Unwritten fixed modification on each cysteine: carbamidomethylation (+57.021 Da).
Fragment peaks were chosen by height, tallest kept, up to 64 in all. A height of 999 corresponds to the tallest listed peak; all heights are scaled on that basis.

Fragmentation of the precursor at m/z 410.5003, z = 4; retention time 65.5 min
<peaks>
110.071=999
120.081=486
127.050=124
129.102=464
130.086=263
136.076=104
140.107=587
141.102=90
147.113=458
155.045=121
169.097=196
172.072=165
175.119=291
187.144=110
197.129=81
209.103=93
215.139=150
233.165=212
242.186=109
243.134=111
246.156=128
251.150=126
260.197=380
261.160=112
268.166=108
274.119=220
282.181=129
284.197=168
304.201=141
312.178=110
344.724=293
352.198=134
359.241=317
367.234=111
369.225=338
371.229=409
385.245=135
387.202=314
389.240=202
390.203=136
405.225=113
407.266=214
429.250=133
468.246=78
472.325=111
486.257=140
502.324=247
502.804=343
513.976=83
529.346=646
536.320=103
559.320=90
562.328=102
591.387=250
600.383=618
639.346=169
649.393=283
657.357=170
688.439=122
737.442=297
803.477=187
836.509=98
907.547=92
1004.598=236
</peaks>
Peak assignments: 110.071 = imm H, 529.346 = y5, 600.383 = y6, 502.804 = y10++, 369.225 = y7++, 359.241 = y3, 737.442 = y7, 175.119 = y1, 1004.598 = y10, 803.477 = b7, 284.197 = b2, 385.245 = b3, 352.198 = internal-TLH, 246.156 = y2, 405.225 = internal-HPAV, 367.234 = b3-H2O, 472.325 = y4, 268.166 = internal-PAV, 536.320 = internal-K(+56.03)TLH, 836.509 = y8, 907.547 = y9, 513.976 = y14+++
Best candidate: VK(+56.03)TLHPAVHAGILAR (confidence 0.90)
Modified residues: propionylation on K2
Calculated mass: 1637.9729 Da
Mass error: -0.5 ppm
Explained intensity: 40%
Precursor neutral mass: 1637.972 Da
Residues the ladder does not order: L4-H5

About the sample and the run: Organisms in this study: Escherichia coli and Homo sapiens. Sample conditions: strain: A549; material: cells; treatment: no fixation; dose: 1 mM labeling reagent; time: 30 min labeling; medium: Ham's F-12K with 10% FBS. Protease for the digest: trypsin. Fragmentation: HCD; instrument: Orbitrap Eclipse.